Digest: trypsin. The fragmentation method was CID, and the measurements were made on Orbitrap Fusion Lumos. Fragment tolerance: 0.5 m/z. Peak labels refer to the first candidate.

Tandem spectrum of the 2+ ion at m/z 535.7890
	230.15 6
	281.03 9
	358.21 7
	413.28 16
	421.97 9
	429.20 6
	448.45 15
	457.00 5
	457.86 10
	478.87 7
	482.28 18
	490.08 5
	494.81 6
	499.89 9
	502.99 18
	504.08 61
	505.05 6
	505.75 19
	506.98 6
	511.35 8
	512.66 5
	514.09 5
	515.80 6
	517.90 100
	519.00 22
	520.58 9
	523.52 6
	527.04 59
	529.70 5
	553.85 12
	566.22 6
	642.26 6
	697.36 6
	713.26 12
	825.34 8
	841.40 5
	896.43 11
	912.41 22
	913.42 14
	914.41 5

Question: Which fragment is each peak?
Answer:
y5 642.26
y6 +A 713.26
b1 +[+229.1629]-Q 358.21
b2 +A 429.20
b3 +H 566.22
b4 +M 697.36
b5 +Q 825.34
b5²⁺ 413.28
b6 +A 896.43
precursor-H2O²⁺ 527.04

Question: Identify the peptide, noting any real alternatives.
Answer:
1) [+229.1629]-QAHMQAR: very strong, 99%